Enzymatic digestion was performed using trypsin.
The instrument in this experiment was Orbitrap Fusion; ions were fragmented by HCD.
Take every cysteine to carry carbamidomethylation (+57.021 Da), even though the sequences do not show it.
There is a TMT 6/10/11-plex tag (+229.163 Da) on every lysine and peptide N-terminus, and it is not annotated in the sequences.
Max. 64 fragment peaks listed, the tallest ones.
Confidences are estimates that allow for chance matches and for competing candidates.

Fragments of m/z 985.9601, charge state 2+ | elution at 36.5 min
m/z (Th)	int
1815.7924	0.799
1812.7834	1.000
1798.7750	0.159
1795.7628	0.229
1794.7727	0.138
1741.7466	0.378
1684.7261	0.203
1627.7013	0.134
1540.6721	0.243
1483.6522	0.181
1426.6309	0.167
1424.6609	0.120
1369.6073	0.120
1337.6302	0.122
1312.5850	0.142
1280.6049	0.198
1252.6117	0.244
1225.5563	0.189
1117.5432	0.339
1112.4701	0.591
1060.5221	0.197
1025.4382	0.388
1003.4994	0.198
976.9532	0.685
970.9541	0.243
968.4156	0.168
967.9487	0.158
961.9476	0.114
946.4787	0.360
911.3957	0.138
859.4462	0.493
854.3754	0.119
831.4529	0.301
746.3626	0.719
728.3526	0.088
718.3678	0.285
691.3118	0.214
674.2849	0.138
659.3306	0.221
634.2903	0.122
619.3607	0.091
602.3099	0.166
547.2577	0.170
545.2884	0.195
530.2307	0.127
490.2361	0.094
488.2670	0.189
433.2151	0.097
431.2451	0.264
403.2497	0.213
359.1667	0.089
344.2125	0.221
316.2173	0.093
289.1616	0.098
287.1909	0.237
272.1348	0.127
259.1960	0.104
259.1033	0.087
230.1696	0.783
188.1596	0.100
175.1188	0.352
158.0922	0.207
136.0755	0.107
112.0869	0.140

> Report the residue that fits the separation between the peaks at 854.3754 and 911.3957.
The distance between the peaks is 57.0203, which fits the residue mass of glycine (G), 57.0215.

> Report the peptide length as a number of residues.
23 residues in total.

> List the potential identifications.
GGSGGGGSISGGGYGSGGGSGGR
Conf.: secure

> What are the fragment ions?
{"112.0869": "imm. R-NH3", "136.0755": "imm. Y", "158.0922": "y1-NH3", "175.1188": "y1", "230.1696": "intact tag", "259.1033": "internal-GSGG", "259.1960": "a1", "272.1348": "y3-NH3", "287.1909": "b1", "289.1616": "y3", "316.2173": "a2", "344.2125": "b2", "359.1667": "y4-NH3", "403.2497": "a3", "431.2451": "b3", "433.2151": "y5", "488.2670": "b4", "490.2361": "y6", "530.2307": "y7-NH3", "545.2884": "b5", "547.2577": "y7", "602.3099": "b6", "634.2903": "y8", "659.3306": "b7", "674.2849": "y9-NH3", "691.3118": "y9", "718.3678": "a8", "728.3526": "b8-H2O", "746.3626": "b8", "831.4529": "a9", "854.3754": "y10", "859.4462": "b9", "911.3957": "y11", "946.4787": "b10", "968.4156": "y12", "976.9532": "prec-H2O++", "1003.4994": "b11", "1025.4382": "y13", "1060.5221": "b12", "1112.4701": "y14", "1117.5432": "b13", "1225.5563": "y15", "1252.6117": "a14", "1280.6049": "b14", "1312.5850": "y16", "1337.6302": "b15", "1369.6073": "y17", "1424.6609": "b16", "1426.6309": "y18", "1483.6522": "y19", "1540.6721": "y20", "1627.7013": "y21", "1684.7261": "y22"}